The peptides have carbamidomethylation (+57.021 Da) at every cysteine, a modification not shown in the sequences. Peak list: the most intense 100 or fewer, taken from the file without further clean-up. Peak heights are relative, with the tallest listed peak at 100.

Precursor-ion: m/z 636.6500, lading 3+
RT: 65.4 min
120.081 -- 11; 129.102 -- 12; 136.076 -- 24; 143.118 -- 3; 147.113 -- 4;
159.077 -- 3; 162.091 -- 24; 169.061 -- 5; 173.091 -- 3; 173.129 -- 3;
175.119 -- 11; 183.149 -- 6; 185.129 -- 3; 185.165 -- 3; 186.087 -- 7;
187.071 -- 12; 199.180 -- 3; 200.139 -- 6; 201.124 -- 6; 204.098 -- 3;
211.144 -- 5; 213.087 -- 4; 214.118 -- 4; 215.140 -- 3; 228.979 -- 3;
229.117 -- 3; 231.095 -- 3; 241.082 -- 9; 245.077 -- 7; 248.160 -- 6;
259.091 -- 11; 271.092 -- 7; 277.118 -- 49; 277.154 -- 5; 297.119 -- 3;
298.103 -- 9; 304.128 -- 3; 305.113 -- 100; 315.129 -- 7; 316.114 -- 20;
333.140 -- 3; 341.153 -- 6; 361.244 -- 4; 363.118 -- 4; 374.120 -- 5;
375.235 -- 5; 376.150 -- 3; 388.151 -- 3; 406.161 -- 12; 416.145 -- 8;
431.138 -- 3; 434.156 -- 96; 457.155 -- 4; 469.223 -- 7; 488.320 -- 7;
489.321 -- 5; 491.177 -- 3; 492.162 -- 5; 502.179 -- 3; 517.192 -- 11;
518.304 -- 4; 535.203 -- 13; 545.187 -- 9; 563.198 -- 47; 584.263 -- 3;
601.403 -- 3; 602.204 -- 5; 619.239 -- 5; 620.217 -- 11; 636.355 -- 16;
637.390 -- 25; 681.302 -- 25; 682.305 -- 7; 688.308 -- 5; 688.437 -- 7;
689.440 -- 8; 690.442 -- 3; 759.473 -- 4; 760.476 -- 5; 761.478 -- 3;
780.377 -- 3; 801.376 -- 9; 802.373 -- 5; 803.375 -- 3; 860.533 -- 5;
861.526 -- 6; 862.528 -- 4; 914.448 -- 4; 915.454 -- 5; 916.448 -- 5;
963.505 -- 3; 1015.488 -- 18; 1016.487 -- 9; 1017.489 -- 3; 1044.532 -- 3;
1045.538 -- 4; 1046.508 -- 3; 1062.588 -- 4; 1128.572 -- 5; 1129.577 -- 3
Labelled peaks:
* 681.302 = y5
* 136.076 = imm. Y
* 1015.488 = b9
* 129.102 = a2
* 175.119 = y1
* 1016.487 = b9 iso1
* 682.305 = y5 iso1
* 469.223 = y3
* 341.153 = y5²⁺
* 688.308 = b6
* 1128.572 = b10
* 1017.489 = b9 iso2
* 1129.577 = b10 iso1
* 780.377 = y6
Putative peptide: GVMREDIVDLVPDYMR
Certainty: 90%
Mods: none
Formula: C82H134N22O26S2
Calculated monoisotopic mass: 1906.9281 Da
Explained intensity: 15%
Cleavages seen: 6 of 15
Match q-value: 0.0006
Measured neutral mass: 1906.928 Da

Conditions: Digest: trypsin. The fragmentation method was HCD, and the measurements were made on Orbitrap Exploris 480.